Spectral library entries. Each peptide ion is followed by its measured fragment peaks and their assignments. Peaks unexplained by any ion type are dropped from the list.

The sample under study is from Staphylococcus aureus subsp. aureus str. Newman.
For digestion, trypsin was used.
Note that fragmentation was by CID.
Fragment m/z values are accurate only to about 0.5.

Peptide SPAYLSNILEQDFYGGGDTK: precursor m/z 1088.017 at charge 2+
532.30 13 b5
534.25 26 y6
697.33 27 y7
698.33 10 y7 isotope
715.39 11 b7-H2O
828.46 14 b8-H2O
829.55 20 b8-NH3
844.49 31 y8
846.45 31 b8
847.50 12 b8 isotope
941.46 18 y9-H2O or b9-H2O
959.45 43 y9
960.42 23 y9 isotope
1216.57 70 y11
1217.57 41 y11 isotope
1329.64 100 y12
1330.67 61 y12 isotope
1331.73 17 b12
1442.83 23 y13
1443.76 11 y13 isotope
1478.72 12 b13
1556.74 28 y14
1557.75 17 y14 isotope
1641.81 14 b14
1643.81 50 y15
1644.82 39 y15 isotope
1756.95 23 y16
1757.86 11 y16 isotope
1927.94 10 b18
Estimated confidence: 99%

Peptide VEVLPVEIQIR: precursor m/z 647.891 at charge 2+
229.08 13 b2
328.16 20 b3
413.26 8 a4
416.32 6 y3
427.76 6 y7²⁺
441.27 15 b4
484.38 8 y8²⁺
529.39 3 y4
638.56 8 precursor-H2O²⁺
658.44 3 y5
757.52 3 y6
766.49 3 b7
854.55 100 y7
879.67 3 b8
967.63 11 y8
1066.72 7 y9
Estimated confidence: 99%

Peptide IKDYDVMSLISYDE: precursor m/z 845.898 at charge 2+
263.10 7 y2
513.26 24 y4
626.29 14 y5
635.35 8 b5
734.56 23 b6
739.50 8 y6
772.57 18 b13²⁺
826.45 17 y7
865.52 27 b7
952.46 15 b8
957.45 19 y8
958.29 10 y8 isotope
1047.71 5 b9-H2O
1056.70 7 y9
1065.65 39 b9
1160.87 6 b10-H2O
1178.70 100 b10
1265.84 13 b11
1428.95 14 b12
Estimated confidence: 99%

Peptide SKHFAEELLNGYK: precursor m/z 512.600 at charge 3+
286.22 11 b5²⁺
350.76 14 b6²⁺
354.21 14 y6²⁺
367.22 18 y3
406.31 16 b7-H2O²⁺
415.29 32 b7²⁺
462.71 13 b8-H2O²⁺
464.23 11 y4-NH3 or b12³⁺
471.85 90 b8²⁺
481.23 69 y4
500.30 21 b4
528.40 25 b9²⁺
571.24 13 b5
585.46 10 b10²⁺
594.40 100 y5
595.39 22 y5 isotope
661.04 22 y11²⁺
695.49 31 b12²⁺
700.29 13 b6
707.42 42 y6
708.41 15 y6 isotope
829.40 11 b7
836.47 23 y7
Estimated confidence: 99%